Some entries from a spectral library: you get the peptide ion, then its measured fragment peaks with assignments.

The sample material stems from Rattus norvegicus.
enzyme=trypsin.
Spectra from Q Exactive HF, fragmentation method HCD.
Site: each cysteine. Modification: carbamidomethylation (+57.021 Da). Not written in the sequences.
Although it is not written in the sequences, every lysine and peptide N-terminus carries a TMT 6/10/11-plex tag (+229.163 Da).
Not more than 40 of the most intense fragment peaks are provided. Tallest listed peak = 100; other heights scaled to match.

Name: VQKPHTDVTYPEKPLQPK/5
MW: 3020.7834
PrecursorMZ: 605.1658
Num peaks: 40
110.0717 9 imm(H)
136.0759 38 imm(Y)
216.6420 15
216.6747 9
230.1709 22 whole tag
237.1688 9 y2²⁺
292.6841 11 y3-NH3²⁺
339.2037 8 int. PLQ
376.2756 19 y1
377.2127 14
401.2072 8
407.7801 12 b3²⁺
422.2532 48 b7³⁺
445.9468 12
455.2740 15 b8³⁺
473.3296 82 y2
482.9544 53
488.9586 14 b9³⁺
524.8352 12 b5²⁺
537.3085 7
543.3152 9 b10³⁺
584.3637 30 y3-NH3
584.8952 14 y6²⁺
585.3887 11
600.0572 10
632.8754 27 b7²⁺
682.4117 11 b8²⁺
697.4466 9 y4-NH3
697.9434 100 y8²⁺
710.9216 7
723.9277 28 b9-H2O²⁺
732.9329 23 b9²⁺
737.7631 24 b13³⁺
779.4790 12 y9²⁺
800.4519 7
811.5282 16 y5
814.4601 14 b10²⁺
830.0161 8
830.4859 8
922.5592 10 int. PEKPLQ
Confidence: 99%